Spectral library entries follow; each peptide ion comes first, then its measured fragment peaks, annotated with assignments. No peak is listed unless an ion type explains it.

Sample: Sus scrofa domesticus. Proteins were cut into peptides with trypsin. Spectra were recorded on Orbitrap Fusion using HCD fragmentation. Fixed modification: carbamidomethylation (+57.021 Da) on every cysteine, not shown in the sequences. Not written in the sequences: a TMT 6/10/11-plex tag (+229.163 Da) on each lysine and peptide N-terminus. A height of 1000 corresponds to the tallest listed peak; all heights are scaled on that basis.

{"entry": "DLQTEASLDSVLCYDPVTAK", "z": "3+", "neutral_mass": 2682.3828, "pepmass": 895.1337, "mass": [136.076, 230.170, 345.197, 376.276, 447.312, 548.360, 586.339, 744.481, 816.429, 859.506, 887.469, 956.487, 974.500], "h": [326, 1000, 138, 882, 180, 299, 177, 630, 226, 141, 198, 198, 172], "label": ["imm(Y)", "whole tag", "b1", "y1", "y2", "y3", "b3", "y5", "b5", "y6", "b6", "b7-H2O", "b7"]}
Assignment confidence: 99%

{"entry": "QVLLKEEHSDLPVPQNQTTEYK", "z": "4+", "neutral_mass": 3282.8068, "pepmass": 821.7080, "mass": [198.123, 226.118, 230.170, 243.108, 340.161, 376.275, 457.296, 468.219, 539.338, 546.646, 546.980, 584.340, 584.676, 585.385, 616.691, 617.026, 649.907, 668.380, 669.346, 718.437, 761.951, 769.428, 810.459, 810.960, 819.465, 867.501, 870.476, 876.007, 924.534, 974.068, 1112.575], "h": [95, 280, 187, 82, 177, 279, 96, 121, 469, 557, 619, 178, 211, 109, 102, 139, 227, 265, 92, 206, 90, 410, 80, 97, 1000, 83, 313, 651, 329, 339, 125], "label": ["PQ-CO internal", "PQ internal", "whole tag", "QN internal", "PQN internal", "y1", "b2", "PQNQ internal", "y2", "b10+++", "b10+++ isotope", "b11+++", "b11+++ isotope", "b6++", "b12+++", "b12+++ isotope", "b7++", "y3", "y9++", "b8++", "b9++", "y4", "b10-H2O++", "b10-NH3++", "b10++", "b11-NH3++", "y5", "b11++", "b12++", "b13++", "y7"]}
Assignment confidence: 99%

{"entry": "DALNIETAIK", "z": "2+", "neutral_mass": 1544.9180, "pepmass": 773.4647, "mass": [230.170, 345.197, 376.275, 388.239, 416.234, 489.360, 501.323, 529.318, 560.396, 643.360, 661.444, 728.450, 756.444, 764.955, 790.486, 885.486, 903.569, 986.533, 1017.611, 1039.557, 1057.569], "h": [993, 399, 1000, 191, 437, 255, 109, 381, 200, 582, 290, 101, 237, 197, 382, 263, 141, 162, 215, 120, 190], "label": ["whole tag", "b1", "y1", "a2", "b2", "y2", "a3", "b3", "y3", "b4", "y4", "a5", "b5", "p-NH3++", "y5", "b6", "y6", "b7", "y7", "b8-H2O", "b8"]}
Assignment confidence: 99%